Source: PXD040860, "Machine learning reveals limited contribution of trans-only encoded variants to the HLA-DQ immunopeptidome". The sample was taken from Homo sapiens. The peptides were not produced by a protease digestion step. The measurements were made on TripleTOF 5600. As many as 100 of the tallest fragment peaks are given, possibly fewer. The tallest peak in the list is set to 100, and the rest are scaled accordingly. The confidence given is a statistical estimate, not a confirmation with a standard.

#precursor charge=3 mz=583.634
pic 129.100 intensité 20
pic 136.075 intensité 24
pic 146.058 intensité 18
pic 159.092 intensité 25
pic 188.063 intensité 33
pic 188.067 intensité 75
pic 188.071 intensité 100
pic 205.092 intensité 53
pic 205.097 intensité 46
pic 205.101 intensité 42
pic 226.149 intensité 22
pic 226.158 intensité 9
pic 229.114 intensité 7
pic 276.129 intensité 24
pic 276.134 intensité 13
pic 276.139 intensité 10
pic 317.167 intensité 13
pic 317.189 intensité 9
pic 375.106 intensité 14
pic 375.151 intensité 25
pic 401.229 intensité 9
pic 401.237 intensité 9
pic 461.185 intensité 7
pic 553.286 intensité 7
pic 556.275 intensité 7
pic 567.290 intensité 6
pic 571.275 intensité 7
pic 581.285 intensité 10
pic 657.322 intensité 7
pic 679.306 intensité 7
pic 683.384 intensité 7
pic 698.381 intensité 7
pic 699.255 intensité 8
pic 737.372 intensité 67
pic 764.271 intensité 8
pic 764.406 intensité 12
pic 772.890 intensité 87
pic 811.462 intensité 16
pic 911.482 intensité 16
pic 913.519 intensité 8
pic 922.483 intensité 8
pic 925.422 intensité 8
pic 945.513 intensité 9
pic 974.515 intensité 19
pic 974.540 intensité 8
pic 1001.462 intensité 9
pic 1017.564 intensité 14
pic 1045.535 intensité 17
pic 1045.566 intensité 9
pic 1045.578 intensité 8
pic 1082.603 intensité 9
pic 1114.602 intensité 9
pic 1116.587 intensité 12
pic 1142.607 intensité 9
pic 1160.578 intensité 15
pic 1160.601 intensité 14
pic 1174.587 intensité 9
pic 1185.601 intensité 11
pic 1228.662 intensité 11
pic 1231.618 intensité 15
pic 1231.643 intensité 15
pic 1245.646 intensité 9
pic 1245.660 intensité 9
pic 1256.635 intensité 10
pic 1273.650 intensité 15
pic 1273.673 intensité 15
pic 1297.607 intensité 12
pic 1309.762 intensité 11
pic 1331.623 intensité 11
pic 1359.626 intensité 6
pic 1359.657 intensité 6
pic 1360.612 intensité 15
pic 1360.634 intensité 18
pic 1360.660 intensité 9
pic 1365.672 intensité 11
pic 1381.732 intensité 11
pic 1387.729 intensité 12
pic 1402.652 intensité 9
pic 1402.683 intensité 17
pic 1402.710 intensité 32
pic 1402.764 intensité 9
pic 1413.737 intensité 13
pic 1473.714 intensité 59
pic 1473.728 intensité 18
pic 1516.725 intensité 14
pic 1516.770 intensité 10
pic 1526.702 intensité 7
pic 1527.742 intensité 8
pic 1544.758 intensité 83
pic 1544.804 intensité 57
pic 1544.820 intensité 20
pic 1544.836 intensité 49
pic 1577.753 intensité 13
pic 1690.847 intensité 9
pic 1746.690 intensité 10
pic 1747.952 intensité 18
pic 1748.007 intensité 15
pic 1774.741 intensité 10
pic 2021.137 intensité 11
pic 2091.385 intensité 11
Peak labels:
ion	m/z
y1 +W	205.10
y2 +A	276.13
b2 +KP	226.16
b6	698.38
b7 +L	811.46
b8 +Y	974.54
b9 +A	1045.57
b10 +D	1160.60
b11 +I	1273.67
b12 +E	1402.71
b13 2+ +A	737.37
b14 +A	1544.80
b14 2+	772.89
b11-NH3	1256.64
b14-NH3	1527.74
imm(Y)	136.08
imm(W)	159.09
Hits: {"KPTEKNLYADIEAAW": "confident, 99%"}
Molecular formula: C80H121N19O25
Calculated mass: 1747.8781 Da
Explained intensity: 25%
Backbone bonds with an ion: 10 of 14
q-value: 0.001
Organism: Homo sapiens